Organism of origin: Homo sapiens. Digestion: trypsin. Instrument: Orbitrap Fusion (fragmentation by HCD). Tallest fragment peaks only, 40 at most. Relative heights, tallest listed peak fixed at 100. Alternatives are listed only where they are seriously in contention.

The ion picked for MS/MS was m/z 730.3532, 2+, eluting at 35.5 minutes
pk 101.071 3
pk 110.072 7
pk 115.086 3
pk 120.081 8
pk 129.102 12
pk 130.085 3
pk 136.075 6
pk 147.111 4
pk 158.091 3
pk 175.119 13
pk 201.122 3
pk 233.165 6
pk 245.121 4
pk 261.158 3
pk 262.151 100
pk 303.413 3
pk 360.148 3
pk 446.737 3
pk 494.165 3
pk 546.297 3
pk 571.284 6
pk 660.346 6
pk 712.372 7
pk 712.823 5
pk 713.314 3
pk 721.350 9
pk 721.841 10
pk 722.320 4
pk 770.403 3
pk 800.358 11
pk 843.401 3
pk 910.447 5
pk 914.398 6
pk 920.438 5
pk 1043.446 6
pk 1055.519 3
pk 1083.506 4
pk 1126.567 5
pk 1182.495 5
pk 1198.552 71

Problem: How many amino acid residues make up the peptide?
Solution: 11 residues long.

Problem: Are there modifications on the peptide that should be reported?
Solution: No modification to report.

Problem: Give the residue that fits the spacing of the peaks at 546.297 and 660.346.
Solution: A gap of 114.049 fits asparagine (N), residue mass 114.043.

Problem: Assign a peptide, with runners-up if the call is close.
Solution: FLRENPYYDSR (near certain)

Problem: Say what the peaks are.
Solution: [(262.151, "y2"), (1198.552, "b9"), (175.119, "y1"), (800.358, "y6"), (721.841, "prec-NH3 2+"), (721.350, "prec-H2O 2+"), (120.081, "immonium F"), (914.398, "y7"), (1043.446, "y8"), (233.165, "a2"), (136.075, "immonium Y"), (660.346, "b5"), (245.121, "y2-NH3"), (158.091, "y1-NH3"), (261.158, "b2"), (360.148, "y3-NH3"), (546.297, "b4")]

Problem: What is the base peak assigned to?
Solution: The peak at m/z 262.151 is the ion y2, which here means the last 2 residues (SR), charge 1+.

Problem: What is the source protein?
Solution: Clathrin heavy chain 1 (CLTC, Q00610), residues 893 to 903.